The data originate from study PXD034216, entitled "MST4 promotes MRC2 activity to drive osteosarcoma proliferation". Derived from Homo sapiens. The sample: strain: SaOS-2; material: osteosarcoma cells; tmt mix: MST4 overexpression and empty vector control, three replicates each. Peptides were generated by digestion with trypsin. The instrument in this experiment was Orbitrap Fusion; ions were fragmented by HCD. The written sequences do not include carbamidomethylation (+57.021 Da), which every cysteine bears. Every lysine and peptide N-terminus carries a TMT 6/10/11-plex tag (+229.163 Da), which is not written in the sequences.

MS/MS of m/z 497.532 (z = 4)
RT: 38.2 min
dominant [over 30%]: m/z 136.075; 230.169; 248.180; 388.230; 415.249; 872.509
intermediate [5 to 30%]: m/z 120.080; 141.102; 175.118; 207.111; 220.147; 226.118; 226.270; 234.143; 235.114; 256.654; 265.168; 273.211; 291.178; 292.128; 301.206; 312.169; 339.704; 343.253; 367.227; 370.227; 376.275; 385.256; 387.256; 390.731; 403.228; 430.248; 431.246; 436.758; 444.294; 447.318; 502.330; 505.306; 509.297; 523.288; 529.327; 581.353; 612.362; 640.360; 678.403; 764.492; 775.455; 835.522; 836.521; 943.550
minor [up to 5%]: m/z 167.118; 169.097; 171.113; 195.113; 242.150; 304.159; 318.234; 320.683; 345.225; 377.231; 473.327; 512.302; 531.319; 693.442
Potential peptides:
1) ANPQLGAYAPPPHVIGR 99%
Cleavages seen: 12 of 16
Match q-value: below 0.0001
From protein: Apolipoprotein L2 (APOL2, Q9BQE5)
Protein's organism: Homo sapiens
Neutral mass: 1986.099 Da
Assigned peaks: y1 +R (175.118) | y3 +IG (345.225) | y4 +V (444.294) | y5 +H (581.353) | y5^2 (291.178) | y6 +P (678.403) | y6^2 (339.704) | y7 +P (775.455) | y7^2 (388.230) | y8 +P (872.509) | y8^2 (436.758) | y9 +A (943.550) | b1 +A (301.206) | b2 +N (415.249) | b3 +P (512.302) | b4 +Q (640.360) | a1 (273.211) | a2 (387.256) | a4 (612.362) | AP-28 internal (141.102) | PP-28 internal (167.118) | AP internal (169.097) | LG internal (171.113) | PP internal (195.113) | PQ internal (226.118) | QL internal (242.150) | GAY internal (292.128) | imm(Y) (136.075) | tag ion (230.169)